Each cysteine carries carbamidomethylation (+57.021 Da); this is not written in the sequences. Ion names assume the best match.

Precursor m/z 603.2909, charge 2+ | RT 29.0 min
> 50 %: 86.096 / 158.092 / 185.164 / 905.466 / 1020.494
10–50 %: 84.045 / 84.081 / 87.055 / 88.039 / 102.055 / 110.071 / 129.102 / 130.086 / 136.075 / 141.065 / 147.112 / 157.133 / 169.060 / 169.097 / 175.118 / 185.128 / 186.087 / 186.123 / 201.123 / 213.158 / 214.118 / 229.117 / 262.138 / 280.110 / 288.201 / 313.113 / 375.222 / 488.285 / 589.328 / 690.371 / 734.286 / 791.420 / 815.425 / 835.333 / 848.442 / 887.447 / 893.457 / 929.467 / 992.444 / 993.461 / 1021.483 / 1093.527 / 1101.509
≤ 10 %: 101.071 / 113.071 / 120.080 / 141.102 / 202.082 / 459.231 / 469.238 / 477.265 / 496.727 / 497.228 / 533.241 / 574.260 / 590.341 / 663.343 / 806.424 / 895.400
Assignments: imm E-H2O (84.045), imm L/I (86.096), a(1) (87.055), imm E (102.055), a(2) (158.092), b(2)-NH3 (169.060), y(1) (175.118), b(2) (186.087), y(2) (288.201), y(4) (488.285), y(5) (589.328), y(6) (690.371), y(7) (791.420), y(8) (848.442), y(9)-H2O (887.447), y(9) (905.466), y(10) (1020.494)
Assignment: NAN[Deamidated]GGTTTAELR [very high]
PTMs: deamidation on N3
Molecular formula: C47H80N16O21
Calculated mass: 1204.5684 Da
Precursor error: -1.0 ppm
Matched intensity: 45%
Bond coverage: 9 of 11
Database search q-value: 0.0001

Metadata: The sample is from Mytilus edulis. Sample details: material: digestive gland mitochondria; extract: phosphoprotein enrichment; treatment: normoxic control. The digest was prepared with trypsin. Measurements were performed with Q Exactive as the instrument.